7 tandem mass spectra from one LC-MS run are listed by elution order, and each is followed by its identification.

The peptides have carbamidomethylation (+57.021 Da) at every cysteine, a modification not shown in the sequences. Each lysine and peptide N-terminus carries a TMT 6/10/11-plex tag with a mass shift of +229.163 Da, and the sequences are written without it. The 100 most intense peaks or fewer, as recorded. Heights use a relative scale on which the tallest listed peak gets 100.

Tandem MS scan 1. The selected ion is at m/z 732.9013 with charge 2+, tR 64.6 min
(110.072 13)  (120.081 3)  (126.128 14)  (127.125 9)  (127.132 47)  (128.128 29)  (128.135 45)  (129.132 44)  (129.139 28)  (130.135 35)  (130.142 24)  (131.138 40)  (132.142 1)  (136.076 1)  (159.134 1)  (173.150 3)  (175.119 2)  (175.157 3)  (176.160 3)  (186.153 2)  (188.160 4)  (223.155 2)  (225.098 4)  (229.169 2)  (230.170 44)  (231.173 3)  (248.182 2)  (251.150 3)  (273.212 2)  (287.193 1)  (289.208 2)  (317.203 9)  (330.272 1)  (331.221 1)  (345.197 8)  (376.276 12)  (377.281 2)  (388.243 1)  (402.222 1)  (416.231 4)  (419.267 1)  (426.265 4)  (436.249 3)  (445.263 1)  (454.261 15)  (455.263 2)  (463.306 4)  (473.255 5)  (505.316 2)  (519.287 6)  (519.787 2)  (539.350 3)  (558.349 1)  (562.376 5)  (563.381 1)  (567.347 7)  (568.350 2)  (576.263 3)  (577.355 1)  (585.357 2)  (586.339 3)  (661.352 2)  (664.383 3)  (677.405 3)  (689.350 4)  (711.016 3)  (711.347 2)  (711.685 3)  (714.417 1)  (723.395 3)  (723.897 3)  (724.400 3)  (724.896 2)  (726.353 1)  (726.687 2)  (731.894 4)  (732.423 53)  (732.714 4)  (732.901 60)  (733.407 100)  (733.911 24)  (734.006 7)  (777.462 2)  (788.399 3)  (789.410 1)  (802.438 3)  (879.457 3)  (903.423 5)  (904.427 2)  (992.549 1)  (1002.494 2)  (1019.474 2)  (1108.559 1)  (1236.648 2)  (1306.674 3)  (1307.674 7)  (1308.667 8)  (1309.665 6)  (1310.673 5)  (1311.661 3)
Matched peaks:
376.276  y1
463.306  y2
562.376  y3
677.405  y4
879.457  y6
992.549  y7
345.197  b1
473.255  b2
586.339  b3
788.399  b5
903.423  b6
1002.494  b7
317.203  a1
445.263  a2
558.349  a3
723.897  precursor-H2O++
732.901  precursor++
230.170  intact tag
126.128  reporter ion
127.125  reporter ion
127.132  reporter ion
128.128  reporter ion
128.135  reporter ion
129.132  reporter ion
129.139  reporter ion
130.135  reporter ion
130.142  reporter ion
131.138  reporter ion
132.142  reporter ion isotope
231.173  intact tag isotope
377.281  y1 isotope
563.381  y3 isotope
724.400  precursor-H2O++ isotope
724.896  precursor-H2O++ 2nd isotope
733.407  precursor++ isotope
733.911  precursor++ 2nd isotope
904.427  b6 isotope
Peptide call: DQLSDDVSK [confident, 99%]
Intensity explained: 71%; Bonds covered: 7 of 8; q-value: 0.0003; Neutral mass: 1463.788 Da; Stretches of unproven order: S4-D5
Probable co-eluting peptide: GECIISSNK (2+, m/z 733.41): b2 416.231, b3 576.263, y3 577.355, y4 664.383, b4 689.350, y5 777.462, b5 802.438

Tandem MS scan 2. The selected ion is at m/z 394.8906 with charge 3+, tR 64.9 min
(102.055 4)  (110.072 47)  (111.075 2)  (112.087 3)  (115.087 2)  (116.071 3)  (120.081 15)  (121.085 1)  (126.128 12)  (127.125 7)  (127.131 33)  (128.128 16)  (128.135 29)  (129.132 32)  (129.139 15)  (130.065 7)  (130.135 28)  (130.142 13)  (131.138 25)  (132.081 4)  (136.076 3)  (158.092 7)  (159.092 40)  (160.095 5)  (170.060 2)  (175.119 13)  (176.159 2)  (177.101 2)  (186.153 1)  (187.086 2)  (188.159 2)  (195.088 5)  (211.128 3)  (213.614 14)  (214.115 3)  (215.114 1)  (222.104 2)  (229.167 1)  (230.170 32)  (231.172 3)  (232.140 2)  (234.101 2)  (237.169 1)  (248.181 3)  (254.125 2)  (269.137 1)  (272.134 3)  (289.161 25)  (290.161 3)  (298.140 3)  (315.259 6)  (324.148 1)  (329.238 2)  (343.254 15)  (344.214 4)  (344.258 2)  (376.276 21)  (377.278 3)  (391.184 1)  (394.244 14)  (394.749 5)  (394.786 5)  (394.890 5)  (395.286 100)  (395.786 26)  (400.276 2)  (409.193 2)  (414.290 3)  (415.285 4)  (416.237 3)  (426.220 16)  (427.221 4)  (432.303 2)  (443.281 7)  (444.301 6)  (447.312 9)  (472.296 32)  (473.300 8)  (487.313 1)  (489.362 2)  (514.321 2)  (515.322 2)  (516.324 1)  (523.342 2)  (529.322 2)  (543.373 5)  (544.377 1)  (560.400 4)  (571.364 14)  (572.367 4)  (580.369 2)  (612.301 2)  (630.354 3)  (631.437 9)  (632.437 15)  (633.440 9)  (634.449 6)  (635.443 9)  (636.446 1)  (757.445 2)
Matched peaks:
175.119  y1
232.140  y2
289.161  y3
426.220  y4
213.614  y4++
612.301  y5
343.254  b1
472.296  b2
571.364  b3
757.445  b4
158.092  y1-NH3
215.114  y2-NH3
272.134  y3-NH3
409.193  y4-NH3
298.140  y5-NH3++
315.259  a1
444.301  a2
543.373  a3
394.890  precursor+++
195.088  int(HG)
324.148  int(WH)
102.055  Imm-E
110.072  Imm-H
112.087  Imm-R-NH3
159.092  Imm-W
230.170  intact tag
126.128  reporter ion
127.125  reporter ion
127.131  reporter ion
128.128  reporter ion
128.135  reporter ion
129.132  reporter ion
129.139  reporter ion
130.135  reporter ion
130.142  reporter ion
131.138  reporter ion
111.075  Imm-H isotope
160.095  Imm-W isotope
214.115  y4++ isotope
231.172  intact tag isotope
344.258  b1 isotope
427.221  y4 isotope
473.300  b2 isotope
544.377  a3 isotope
572.367  b3 isotope
Peptide call: LEVWHGGR [confident, 99%]
Intensity explained: 61%; Bonds covered: 7 of 7; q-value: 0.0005; Neutral mass: 1181.650 Da; Stretches of unproven order: none

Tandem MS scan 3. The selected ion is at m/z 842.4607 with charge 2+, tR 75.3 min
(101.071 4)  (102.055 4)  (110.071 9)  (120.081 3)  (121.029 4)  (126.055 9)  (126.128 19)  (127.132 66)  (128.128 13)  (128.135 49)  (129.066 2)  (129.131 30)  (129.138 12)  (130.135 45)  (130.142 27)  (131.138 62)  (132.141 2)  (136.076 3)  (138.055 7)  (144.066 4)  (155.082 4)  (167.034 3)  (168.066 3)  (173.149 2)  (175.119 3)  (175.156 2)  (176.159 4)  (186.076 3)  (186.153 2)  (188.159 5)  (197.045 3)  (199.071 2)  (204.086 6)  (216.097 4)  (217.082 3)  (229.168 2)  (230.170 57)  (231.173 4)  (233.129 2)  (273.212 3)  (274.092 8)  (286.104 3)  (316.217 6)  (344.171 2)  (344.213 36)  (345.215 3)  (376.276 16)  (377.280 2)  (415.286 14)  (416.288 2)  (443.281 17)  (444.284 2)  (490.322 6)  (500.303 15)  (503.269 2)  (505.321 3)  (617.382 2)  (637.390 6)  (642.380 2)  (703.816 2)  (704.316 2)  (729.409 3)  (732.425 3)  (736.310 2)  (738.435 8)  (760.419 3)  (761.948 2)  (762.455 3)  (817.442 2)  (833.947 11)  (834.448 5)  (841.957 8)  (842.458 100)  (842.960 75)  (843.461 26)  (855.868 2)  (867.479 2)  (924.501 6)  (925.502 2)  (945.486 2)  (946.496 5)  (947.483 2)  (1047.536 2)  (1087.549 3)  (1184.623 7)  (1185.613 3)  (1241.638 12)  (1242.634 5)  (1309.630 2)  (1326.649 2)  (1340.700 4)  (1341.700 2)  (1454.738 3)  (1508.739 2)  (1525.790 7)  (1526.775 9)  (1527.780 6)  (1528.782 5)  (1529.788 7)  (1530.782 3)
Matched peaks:
376.276  y1
490.322  y2
637.390  y3
738.435  y4
867.479  y5
924.501  y6
1087.549  y7
1184.623  y8
1241.638  y9
1340.700  y10
344.213  b1
443.281  b2
500.303  b3
760.419  b5
817.442  b6
946.496  b7
1047.536  b8
316.217  a1
415.286  a2
732.425  a5
833.947  precursor-NH3++
842.458  precursor++
155.082  int(GP)
102.055  Imm-E
120.081  Imm-F
136.076  Imm-Y
230.170  intact tag
126.128  reporter ion
127.132  reporter ion
128.128  reporter ion
128.135  reporter ion
129.131  reporter ion
129.138  reporter ion
130.135  reporter ion
130.142  reporter ion
131.138  reporter ion
132.141  reporter ion isotope
231.173  intact tag isotope
345.215  b1 isotope
377.280  y1 isotope
416.288  a2 isotope
444.284  b2 isotope
834.448  precursor-NH3++ isotope
842.960  precursor++ isotope
843.461  precursor++ 2nd isotope
925.502  y6 isotope
1242.634  y9 isotope
1341.700  y10 isotope
Peptide call: NVGPYGETFNK [confident, 99%]
Intensity explained: 81%; Bonds covered: 10 of 10; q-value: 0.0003; Neutral mass: 1682.907 Da; Stretches of unproven order: none

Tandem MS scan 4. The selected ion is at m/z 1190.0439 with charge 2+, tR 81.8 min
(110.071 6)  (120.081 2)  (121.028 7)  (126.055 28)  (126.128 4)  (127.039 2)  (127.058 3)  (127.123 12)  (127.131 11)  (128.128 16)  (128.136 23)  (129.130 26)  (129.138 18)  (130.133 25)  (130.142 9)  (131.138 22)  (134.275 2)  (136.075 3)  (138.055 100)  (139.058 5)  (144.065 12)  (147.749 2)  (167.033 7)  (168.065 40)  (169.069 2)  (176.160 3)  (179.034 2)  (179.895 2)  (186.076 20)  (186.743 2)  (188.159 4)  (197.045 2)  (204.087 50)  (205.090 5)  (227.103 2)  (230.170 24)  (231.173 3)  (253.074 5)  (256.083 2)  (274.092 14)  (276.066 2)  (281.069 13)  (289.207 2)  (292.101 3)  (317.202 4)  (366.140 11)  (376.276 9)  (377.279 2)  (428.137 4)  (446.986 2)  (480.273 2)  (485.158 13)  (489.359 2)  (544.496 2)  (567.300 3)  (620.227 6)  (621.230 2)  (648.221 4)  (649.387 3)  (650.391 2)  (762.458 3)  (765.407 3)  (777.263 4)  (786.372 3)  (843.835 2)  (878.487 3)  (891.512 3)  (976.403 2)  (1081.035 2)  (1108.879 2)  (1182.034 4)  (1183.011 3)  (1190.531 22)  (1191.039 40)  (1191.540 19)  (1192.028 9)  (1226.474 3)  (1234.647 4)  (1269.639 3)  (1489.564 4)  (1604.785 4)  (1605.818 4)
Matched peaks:
376.276  y1
489.359  y2
649.387  y3
891.512  y5
317.202  b1
567.300  b3
1226.474  b8
289.207  a1
110.071  Imm-H
120.081  Imm-F
136.075  Imm-Y
230.170  intact tag
126.128  reporter ion
127.123  reporter ion
127.131  reporter ion
128.128  reporter ion
128.136  reporter ion
129.130  reporter ion
129.138  reporter ion
130.133  reporter ion
130.142  reporter ion
131.138  reporter ion
231.173  intact tag isotope
377.279  y1 isotope
650.391  y3 isotope
Peptide call: SYSSCCHDFDELCLK [probable, 90%]
Intensity explained: 31%; Bonds covered: 7 of 14; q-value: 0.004; Neutral mass: 2378.073 Da; Stretches of unproven order: Y2-S3, S4-D8, F9-D10, E11-L12

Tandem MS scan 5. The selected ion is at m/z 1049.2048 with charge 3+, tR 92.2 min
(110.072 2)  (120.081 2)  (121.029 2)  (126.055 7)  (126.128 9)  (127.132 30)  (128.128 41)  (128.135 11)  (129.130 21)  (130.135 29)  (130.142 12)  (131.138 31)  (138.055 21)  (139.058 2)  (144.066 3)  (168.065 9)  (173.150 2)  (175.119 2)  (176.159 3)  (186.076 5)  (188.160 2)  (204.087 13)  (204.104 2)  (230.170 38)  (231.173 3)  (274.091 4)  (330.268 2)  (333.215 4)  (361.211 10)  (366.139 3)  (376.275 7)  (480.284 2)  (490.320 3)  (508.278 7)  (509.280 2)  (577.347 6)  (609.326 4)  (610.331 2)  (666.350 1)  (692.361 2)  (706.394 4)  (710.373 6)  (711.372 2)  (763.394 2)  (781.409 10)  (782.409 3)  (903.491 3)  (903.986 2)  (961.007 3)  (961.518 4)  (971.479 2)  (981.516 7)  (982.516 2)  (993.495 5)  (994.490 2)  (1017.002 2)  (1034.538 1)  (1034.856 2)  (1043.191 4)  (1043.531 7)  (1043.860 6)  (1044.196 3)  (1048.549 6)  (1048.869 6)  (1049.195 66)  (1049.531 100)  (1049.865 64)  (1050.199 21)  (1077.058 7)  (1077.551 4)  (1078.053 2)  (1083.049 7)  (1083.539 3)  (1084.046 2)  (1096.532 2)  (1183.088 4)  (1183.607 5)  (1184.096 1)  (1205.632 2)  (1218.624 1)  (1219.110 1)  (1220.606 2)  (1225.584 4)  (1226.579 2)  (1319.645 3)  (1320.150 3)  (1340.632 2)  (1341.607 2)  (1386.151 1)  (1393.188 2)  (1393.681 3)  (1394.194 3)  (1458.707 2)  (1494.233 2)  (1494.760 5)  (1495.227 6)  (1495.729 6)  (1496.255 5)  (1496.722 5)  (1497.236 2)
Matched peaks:
376.275  y1
490.320  y2
577.347  y3
706.394  y4
981.516  y6
1096.532  y7
1225.584  y8
1340.632  y9
1077.058  y14++
1183.088  y16++
1218.624  y17++
1319.645  y19++
1393.188  y20++
361.211  b1
508.278  b2
609.326  b3
710.373  b4
781.409  b5
993.495  b7
1205.632  b9
903.491  b12++
961.007  b13++
1083.049  b15++
1220.606  b17++
692.361  b4-H2O
763.394  b5-H2O
1017.002  b14-NH3++
333.215  a1
480.284  a2
1043.191  precursor-H2O+++
1049.195  precursor+++
120.081  Imm-F
230.170  intact tag
126.128  reporter ion
127.132  reporter ion
128.128  reporter ion
128.135  reporter ion
129.130  reporter ion
130.135  reporter ion
130.142  reporter ion
131.138  reporter ion
231.173  intact tag isotope
509.280  b2 isotope
610.331  b3 isotope
711.372  b4 isotope
782.409  b5 isotope
903.986  b12++ isotope
982.516  y6 isotope
994.490  b7 isotope
1043.531  precursor-H2O+++ isotope
1043.860  precursor-H2O+++ 2nd isotope
1044.196  precursor-H2O+++ 3rd isotope
1049.531  precursor+++ isotope
1049.865  precursor+++ 2nd isotope
1050.199  precursor+++ 3rd isotope
1077.551  y14++ isotope
1078.053  y14++ 2nd isotope
1226.579  y8 isotope
1320.150  y19++ isotope
1393.681  y20++ isotope
1394.194  y20++ 2nd isotope
Peptide call: MFTTAPDLVNKEDEDFQESNK [confident, 99%]
Intensity explained: 81%; Bonds covered: 15 of 20; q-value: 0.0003; Neutral mass: 3144.593 Da; Stretches of unproven order: P6-D7, L8-V9, N10-E12, F16-Q17

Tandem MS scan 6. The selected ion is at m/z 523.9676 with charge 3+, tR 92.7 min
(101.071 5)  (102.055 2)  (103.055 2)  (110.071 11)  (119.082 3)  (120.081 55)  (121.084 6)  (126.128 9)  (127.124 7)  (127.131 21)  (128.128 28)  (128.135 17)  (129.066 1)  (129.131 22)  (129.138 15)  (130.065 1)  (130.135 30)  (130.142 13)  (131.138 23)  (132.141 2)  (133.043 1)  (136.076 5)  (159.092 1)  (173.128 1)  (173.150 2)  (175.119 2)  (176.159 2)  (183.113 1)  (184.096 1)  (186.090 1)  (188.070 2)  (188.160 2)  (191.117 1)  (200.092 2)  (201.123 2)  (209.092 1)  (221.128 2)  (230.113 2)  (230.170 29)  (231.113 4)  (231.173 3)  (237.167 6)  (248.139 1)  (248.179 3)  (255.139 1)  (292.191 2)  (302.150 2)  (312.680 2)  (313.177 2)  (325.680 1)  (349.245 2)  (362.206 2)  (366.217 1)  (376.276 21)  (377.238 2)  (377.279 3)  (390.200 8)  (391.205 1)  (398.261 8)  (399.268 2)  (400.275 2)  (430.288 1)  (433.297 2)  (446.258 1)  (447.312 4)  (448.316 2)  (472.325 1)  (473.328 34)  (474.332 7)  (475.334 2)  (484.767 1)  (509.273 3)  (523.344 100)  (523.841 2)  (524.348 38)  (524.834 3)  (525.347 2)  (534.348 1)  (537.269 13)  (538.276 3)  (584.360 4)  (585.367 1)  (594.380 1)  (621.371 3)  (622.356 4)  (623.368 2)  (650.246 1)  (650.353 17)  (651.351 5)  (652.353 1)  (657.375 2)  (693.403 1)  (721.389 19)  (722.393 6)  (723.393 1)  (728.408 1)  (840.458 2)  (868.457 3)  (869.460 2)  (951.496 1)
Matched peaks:
376.276  y1
473.328  y2
237.167  y2++
390.200  b1
537.269  b2
650.353  b3
721.389  b4
868.457  b5
584.360  y3-NH3
951.496  b6-H2O
362.206  a1
509.273  a2
622.356  a3
840.458  a5
230.113  int(TQ)
101.071  Imm-Q
120.081  Imm-F
133.043  Imm-C(cam)
230.170  intact tag
126.128  reporter ion
127.124  reporter ion
127.131  reporter ion
128.128  reporter ion
128.135  reporter ion
129.131  reporter ion
129.138  reporter ion
130.135  reporter ion
130.142  reporter ion
131.138  reporter ion
121.084  Imm-F isotope
132.141  reporter ion isotope
231.173  intact tag isotope
377.279  y1 isotope
391.205  b1 isotope
474.332  y2 isotope
475.334  y2 2nd isotope
538.276  b2 isotope
585.367  y3-NH3 isotope
651.351  b3 isotope
652.353  b3 2nd isotope
722.393  b4 isotope
723.393  b4 2nd isotope
869.460  b5 isotope
Peptide call: CFLAFTQPK [confident, 99%]
Intensity explained: 64%; Bonds covered: 7 of 8; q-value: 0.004; Neutral mass: 1568.881 Da; Stretches of unproven order: T6-Q7

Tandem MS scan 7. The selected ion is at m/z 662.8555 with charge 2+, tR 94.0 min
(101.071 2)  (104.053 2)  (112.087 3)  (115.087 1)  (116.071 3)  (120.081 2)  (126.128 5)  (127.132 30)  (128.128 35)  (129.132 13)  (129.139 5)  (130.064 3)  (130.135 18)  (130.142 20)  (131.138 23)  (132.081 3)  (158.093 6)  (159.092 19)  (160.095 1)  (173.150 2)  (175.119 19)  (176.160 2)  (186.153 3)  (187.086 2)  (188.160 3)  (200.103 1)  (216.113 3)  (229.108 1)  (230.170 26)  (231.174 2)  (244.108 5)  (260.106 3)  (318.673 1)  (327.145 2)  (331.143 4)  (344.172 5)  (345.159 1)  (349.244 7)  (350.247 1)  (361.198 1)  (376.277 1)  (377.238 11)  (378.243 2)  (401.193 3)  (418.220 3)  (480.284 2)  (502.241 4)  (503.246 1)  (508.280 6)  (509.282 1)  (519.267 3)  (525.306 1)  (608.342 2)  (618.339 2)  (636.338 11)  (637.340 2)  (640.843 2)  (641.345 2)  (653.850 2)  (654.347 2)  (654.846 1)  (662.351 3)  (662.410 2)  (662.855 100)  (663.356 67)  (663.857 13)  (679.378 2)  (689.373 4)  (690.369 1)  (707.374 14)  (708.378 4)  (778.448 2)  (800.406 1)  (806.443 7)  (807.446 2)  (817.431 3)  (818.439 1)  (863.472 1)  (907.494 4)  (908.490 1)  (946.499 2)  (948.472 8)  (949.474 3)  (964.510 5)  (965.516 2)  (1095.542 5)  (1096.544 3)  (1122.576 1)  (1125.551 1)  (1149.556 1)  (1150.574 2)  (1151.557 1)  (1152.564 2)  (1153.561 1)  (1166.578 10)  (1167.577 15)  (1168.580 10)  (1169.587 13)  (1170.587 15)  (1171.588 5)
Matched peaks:
175.119  y1
361.198  y2
418.220  y3
519.267  y4
618.339  y5
689.373  y6
817.431  y7
948.472  y8
377.238  b1
508.280  b2
636.338  b3
707.374  b4
806.443  b5
907.494  b6
964.510  b7
158.093  y1-NH3
344.172  y2-NH3
401.193  y3-NH3
502.241  y4-NH3
800.406  y7-NH3
946.499  b7-H2O
349.244  a1
480.284  a2
608.342  a3
679.378  a4
778.448  a5
653.850  precursor-H2O++
654.347  precursor-NH3++
662.855  precursor++
200.103  int(QA)
216.113  int(GW-CO)
244.108  int(GW)
260.106  int(MQ)
331.143  int(MQA)
101.071  Imm-Q
104.053  Imm-M
112.087  Imm-R-NH3
120.081  Imm-F
159.092  Imm-W
230.170  intact tag
126.128  reporter ion
127.132  reporter ion
128.128  reporter ion
129.132  reporter ion
129.139  reporter ion
130.135  reporter ion
130.142  reporter ion
131.138  reporter ion
160.095  Imm-W isotope
231.174  intact tag isotope
350.247  a1 isotope
378.243  b1 isotope
503.246  y4-NH3 isotope
509.282  b2 isotope
637.340  b3 isotope
654.846  precursor-NH3++ isotope
663.356  precursor++ isotope
663.857  precursor++ 2nd isotope
708.378  b4 isotope
807.446  b5 isotope
818.439  y7 isotope
908.490  b6 isotope
949.474  y8 isotope
965.516  b7 isotope
Peptide call: FMQAVTGWR [confident, 99%]
Intensity explained: 82%; Bonds covered: 8 of 8; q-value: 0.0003; Neutral mass: 1323.696 Da; Stretches of unproven order: none

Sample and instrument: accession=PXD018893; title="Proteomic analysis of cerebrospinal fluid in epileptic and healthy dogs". Material from Canis lupus familiaris was analysed. Cerebrospinal fluid proteomes of healthy dogs, dogs with idiopathic epilepsy with or without antiepileptic medication, and dogs with seizures due to structural brain abnormalities were compared. Individual samples were TMT-labelled and multiplexed with a pooled internal standard. Sample details: material: cerebrospinal fluid. Digestion: trypsin. The instrument was Q Exactive Plus.